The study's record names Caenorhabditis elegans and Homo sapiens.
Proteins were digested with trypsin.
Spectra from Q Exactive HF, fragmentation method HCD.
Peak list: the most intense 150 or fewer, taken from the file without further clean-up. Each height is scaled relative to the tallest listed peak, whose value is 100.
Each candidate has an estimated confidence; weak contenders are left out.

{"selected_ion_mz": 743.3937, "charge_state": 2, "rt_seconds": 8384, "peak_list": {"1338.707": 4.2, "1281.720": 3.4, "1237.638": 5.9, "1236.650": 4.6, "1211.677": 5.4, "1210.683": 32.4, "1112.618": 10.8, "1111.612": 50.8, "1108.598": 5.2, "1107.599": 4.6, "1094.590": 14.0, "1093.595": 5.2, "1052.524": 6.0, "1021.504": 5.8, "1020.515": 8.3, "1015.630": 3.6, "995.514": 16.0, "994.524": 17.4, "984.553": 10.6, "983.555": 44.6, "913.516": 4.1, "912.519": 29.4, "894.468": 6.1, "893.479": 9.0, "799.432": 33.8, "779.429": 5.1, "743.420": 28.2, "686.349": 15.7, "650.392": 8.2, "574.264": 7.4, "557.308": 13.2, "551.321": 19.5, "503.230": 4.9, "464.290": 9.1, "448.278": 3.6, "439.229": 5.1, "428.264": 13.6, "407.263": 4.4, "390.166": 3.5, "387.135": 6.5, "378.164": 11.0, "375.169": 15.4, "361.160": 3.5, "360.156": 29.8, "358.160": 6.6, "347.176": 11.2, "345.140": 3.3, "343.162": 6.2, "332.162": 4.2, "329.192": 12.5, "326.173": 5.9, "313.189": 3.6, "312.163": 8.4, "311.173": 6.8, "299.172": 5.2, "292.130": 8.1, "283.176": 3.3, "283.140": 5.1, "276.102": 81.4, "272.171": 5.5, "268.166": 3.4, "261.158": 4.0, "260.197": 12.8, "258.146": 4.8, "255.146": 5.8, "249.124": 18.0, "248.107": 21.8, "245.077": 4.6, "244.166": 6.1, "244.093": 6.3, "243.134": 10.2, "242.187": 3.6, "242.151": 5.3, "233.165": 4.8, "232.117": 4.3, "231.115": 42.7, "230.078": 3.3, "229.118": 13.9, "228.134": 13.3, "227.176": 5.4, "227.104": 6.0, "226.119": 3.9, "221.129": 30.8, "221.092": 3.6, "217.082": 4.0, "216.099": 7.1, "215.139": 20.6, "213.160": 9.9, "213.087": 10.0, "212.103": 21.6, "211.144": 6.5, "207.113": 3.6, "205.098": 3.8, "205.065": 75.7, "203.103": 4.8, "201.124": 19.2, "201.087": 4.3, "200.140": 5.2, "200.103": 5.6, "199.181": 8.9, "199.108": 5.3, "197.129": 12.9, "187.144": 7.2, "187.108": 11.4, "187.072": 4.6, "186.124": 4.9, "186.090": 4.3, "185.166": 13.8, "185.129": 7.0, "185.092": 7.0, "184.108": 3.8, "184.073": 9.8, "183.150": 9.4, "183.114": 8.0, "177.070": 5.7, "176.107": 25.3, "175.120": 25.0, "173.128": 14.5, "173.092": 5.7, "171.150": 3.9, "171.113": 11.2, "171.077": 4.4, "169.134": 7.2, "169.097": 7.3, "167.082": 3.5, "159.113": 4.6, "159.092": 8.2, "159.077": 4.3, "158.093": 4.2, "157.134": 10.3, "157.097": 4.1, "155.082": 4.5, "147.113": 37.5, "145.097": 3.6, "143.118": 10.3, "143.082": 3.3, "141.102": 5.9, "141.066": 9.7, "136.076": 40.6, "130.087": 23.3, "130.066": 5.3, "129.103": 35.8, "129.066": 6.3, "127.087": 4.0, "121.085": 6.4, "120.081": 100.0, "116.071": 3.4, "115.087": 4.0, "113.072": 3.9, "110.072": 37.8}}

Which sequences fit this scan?
M(+15.99)GAVQAILEEVGPR, 99%

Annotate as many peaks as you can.
  276.102 b3
  205.065 b2
  1111.612 y10
  983.555 y9
  799.432 y7
  1210.683 y11
  912.519 y8
  175.120 y1
  248.107 a3
  212.103 b3-CH4SO
  994.524 b10-CH4SO
  686.349 y6
  375.169 b4
  1094.590 y10-NH3
  428.264 y4
  228.134 int(GAV)
  557.308 y5
  329.192 y3
  347.176 a4
  1112.618 y10 isotope
  984.553 y9 isotope
  141.066 b2-CH4SO
  574.264 b6
  311.173 b4-CH4SO
  358.160 int(EEV)
  255.146 y2-NH3
  177.070 a2
  272.171 y2
  1211.677 y11 isotope
  1093.595 y10-H2O
  299.172 int(AVQ)
  439.229 b5-CH4SO
  503.230 b5
  158.093 y1-NH3
  913.516 y8 isotope
  313.189 int(QAI)
  1281.720 y12

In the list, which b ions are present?
b2, b3, b4, b5 and b6.

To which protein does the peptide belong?
Phospholipid/glycerol acyltransferase domain-containing protein (acl-14, A0A486WXW2, Caenorhabditis elegans), residues 240 to 253.

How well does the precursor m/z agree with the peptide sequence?
Taking 743.3901 as the calculated m/z, the error equals +4.8 ppm.